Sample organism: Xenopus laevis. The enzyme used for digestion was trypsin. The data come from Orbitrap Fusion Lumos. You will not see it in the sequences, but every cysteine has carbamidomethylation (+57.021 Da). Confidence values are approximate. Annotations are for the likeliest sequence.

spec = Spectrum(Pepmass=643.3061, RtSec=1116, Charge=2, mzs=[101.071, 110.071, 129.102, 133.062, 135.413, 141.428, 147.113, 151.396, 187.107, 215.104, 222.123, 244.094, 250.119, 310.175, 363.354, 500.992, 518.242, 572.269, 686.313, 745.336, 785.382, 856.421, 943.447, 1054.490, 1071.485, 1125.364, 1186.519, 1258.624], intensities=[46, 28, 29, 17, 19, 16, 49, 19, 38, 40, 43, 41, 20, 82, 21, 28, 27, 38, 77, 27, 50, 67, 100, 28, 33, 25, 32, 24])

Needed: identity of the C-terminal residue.
Lysine (K).

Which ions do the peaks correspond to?
147.113 is y1 +K | 310.175 is y2 +Y | 572.269 is y4 +FD | 686.313 is y5 +N | 785.382 is y6 +V | 856.421 is y7 +A | 943.447 is y8 +S | 1186.519 is y10 +DQ | 215.104 is b2 +VD | 129.102 is y1-18 | 1054.490 is y9-17 | 187.107 is a2 | 244.094 is internal-DQ | 101.071 is immonium Q

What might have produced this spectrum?
VDQSAVNFDYK
Estimated confidence: 99%

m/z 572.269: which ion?
The identity of the m/z 572.269 peak is y4: the last 4 residues (FDYK), charge 1+.

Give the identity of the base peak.
At m/z 943.447 the ion is y8, which denotes the last 8 residues (SAVNFDYK), charge 1+.

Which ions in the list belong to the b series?
b2.